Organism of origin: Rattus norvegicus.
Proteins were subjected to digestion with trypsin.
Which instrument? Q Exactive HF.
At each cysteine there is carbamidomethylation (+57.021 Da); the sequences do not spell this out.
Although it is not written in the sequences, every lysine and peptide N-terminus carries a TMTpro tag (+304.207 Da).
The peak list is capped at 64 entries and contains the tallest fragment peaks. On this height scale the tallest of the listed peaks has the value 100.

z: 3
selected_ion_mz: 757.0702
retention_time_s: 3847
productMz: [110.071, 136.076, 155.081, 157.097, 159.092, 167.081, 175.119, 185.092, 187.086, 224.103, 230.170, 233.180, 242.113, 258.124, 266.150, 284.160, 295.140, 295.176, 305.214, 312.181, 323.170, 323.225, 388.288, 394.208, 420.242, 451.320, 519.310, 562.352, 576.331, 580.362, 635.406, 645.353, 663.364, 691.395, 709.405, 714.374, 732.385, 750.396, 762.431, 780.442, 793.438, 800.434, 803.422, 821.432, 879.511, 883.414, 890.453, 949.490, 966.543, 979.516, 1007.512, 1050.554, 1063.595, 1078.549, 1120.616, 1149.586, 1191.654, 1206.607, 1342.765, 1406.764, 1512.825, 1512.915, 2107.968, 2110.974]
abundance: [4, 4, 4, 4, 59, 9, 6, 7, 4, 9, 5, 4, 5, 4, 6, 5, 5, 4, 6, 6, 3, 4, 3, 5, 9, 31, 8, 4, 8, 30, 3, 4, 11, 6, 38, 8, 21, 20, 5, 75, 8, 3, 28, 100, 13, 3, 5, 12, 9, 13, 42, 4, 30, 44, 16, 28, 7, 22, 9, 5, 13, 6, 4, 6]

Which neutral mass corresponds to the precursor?
2268.189 Da; that is (m/z − 1.00728) times 3.

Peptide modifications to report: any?
No, none to report.

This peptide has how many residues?
The peptide is 17 residues long.

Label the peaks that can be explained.
451.320 -> y1, 580.362 -> y2, 709.405 -> y3, 780.442 -> y4, 879.511 -> y5, 966.543 -> y6, 1063.595 -> y7, 1120.616 -> y8, 1191.654 -> y9, 420.242 -> b1, 519.310 -> b2, 576.331 -> b3, 663.364 -> b4, 750.396 -> b5, 821.432 -> b6, 1007.512 -> b7, 1078.549 -> b8, 1149.586 -> b9, 1206.607 -> b10, 562.352 -> y2-H2O, 691.395 -> y3-H2O, 762.431 -> y4-H2O, 645.353 -> b4-H2O, 732.385 -> b5-H2O, 803.422 -> b6-H2O, 793.438 -> a6, 979.516 -> a7, 1050.554 -> a8, 155.081 -> int. GP, 157.097 -> int. VG, 167.081 -> int. PS-H2O, 185.092 -> int. PS, 224.103 -> int. GPS-H2O, 242.113 -> int. GPS, 258.124 -> int. AW, 266.150 -> int. PSV-H2O, 284.160 -> int. PSV, 159.092 -> imm. W, 305.214 -> whole tag

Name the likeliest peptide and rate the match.
DVGSSAWAAGPSVAEEK, firm

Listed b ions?
b1, b2, b3, b4, b5, b6, b7, b8, b9 and b10.

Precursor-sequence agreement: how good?
That is an error of +0.2 ppm, since the calculated m/z is 757.0701.

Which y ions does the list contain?
y1, y2, y3, y4, y5, y6, y7, y8 and y9.

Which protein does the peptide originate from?
Protein phosphatase 6, regulatory subunit 2 (Ppp6r2, A0A0G2JV49), residues 734 to 750.